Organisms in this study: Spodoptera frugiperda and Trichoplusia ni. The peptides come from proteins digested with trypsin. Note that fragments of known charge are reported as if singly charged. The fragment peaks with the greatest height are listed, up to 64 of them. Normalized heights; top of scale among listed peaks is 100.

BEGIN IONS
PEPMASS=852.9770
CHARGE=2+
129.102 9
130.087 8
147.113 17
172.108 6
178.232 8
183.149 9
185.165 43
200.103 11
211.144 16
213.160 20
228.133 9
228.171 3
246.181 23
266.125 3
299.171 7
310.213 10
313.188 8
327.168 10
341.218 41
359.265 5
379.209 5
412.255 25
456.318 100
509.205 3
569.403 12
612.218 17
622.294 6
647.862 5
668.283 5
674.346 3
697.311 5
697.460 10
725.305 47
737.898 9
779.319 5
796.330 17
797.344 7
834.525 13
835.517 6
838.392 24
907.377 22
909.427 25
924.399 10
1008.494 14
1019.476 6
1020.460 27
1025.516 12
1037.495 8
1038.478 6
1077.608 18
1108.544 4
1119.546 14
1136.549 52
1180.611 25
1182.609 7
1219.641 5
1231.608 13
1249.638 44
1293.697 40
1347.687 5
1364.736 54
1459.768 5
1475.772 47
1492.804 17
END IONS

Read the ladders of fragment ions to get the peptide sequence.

The neutral mass of the precursor (m/z 852.9770, 2+) is 1703.939 Da.

y series read C-terminus first; origin at water plus a proton (19.018):
y1 147.113: +128.095 = K
y2 246.181: +99.068 = V
y3 359.265: +113.084 = L/I
y4 456.318: +97.053 = P
y5 569.403: +113.085 = L/I
y6 697.460: +128.057 = Q
y7 834.525: +137.065 = H
y9 1077.608: +243.083 = perhaps D + Q, or E + N, or G + W (order unknown)
y10 1180.611: +103.003 = C
y11 1293.697: +113.086 = L/I
y12 1364.736: +71.039 = A
y13 1492.804: +128.068 = Q
The gap from the last y ion to the whole peptide (MH+) is 212.14, which corresponds to perhaps L/I + V (order unknown)

b ladder from the N-terminus, baseline proton = 1.007:
b2 213.160: +212.153 = perhaps L/I + V (order unknown)
b3 341.218: +128.058 = Q
b4 412.255: +71.037 = A
b? 1008.494: +596.239 = a gap, not read here
b? 1136.549: +128.055 = Q
b? 1249.638: +113.089 = L/I
b? 1459.768: +210.130 = perhaps L/I + P (order unknown)
Between the last b ion and the whole peptide (MH+ - H2O): 227.17 = perhaps K + V (order unknown)

So far the sequence reads <212.153>QALC<243.083>HQLPLVK, with masses in place of the unread parts. I and L are not distinguished.

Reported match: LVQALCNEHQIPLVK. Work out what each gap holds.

- LV: calculated 212.152, observed 212.153
- NE: calculated 243.086, observed 243.083
Calculated mass 1703.939 Da; observed 1703.939 Da.

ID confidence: high, 99%
Annotated peaks:
m/z 147.113: y1
m/z 246.181: y2
m/z 359.265: y3
m/z 456.318: y4
m/z 569.403: y5
m/z 697.460: y6
m/z 834.525: y7
m/z 1077.608: y9
m/z 1180.611: y10
m/z 1293.697: y11
m/z 1364.736: y12
m/z 1492.804: y13
m/z 213.160: b2
m/z 341.218: b3
m/z 412.255: b4
m/z 1008.494: b9
m/z 1136.549: b10
m/z 1249.638: b11
m/z 1459.768: b13
m/z 129.102: y1-H2O
m/z 130.087: y1-NH3
m/z 228.171: y2-H2O
m/z 1475.772: y13-NH3
m/z 737.898: y13-H2O++
m/z 185.165: a2
m/z 172.108: internal-QA-CO
m/z 183.149: internal-IP-CO
m/z 200.103: internal-QA
m/z 211.144: internal-IP
m/z 228.133: internal-VQ
m/z 266.125: internal-HQ
m/z 299.171: internal-VQA
m/z 310.213: internal-PLV
m/z 313.188: internal-QAL
m/z 379.209: internal-HQI